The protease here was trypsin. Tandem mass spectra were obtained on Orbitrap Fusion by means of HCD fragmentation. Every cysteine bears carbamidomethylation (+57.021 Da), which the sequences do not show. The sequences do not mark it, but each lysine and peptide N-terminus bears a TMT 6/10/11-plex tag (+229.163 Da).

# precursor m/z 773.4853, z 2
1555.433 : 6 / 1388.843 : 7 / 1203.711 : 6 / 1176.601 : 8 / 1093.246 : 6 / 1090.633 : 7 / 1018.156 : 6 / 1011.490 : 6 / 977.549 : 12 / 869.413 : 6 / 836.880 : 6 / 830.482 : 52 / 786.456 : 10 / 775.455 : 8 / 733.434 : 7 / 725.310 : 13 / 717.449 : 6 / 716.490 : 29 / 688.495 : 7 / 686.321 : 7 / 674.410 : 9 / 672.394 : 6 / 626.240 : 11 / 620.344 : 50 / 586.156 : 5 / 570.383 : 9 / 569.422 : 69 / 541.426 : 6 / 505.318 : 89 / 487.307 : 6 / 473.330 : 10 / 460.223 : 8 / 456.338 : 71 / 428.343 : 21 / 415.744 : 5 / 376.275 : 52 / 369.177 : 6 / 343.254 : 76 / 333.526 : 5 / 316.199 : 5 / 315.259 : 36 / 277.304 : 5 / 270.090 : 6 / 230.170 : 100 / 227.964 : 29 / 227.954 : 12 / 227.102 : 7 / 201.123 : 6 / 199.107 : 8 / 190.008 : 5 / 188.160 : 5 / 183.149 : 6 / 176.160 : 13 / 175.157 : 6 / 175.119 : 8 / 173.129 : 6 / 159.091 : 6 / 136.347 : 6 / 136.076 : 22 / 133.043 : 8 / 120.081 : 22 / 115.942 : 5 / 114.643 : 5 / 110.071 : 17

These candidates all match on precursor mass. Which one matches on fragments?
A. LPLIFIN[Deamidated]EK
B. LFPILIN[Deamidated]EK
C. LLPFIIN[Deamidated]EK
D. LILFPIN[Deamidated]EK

Candidate D. Matches among the b and y ions: 6 for A, 6 for B, 8 for C and 13 for D.

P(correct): 0.99
Peak assignments: {"y1": 376.275, "y2": 505.318, "y3": 620.344, "y4": 733.434, "y5": 830.482, "y5 2+": 415.744, "y6": 977.549, "y7": 1090.633, "y8": 1203.711, "b1": 343.254, "b2": 456.338, "b3": 569.422, "b4": 716.490, "y2-H2O": 487.307, "a1": 315.259, "a2": 428.343, "a3": 541.426, "a4": 688.495, "Imm-F": 120.081, "intact tag": 230.170}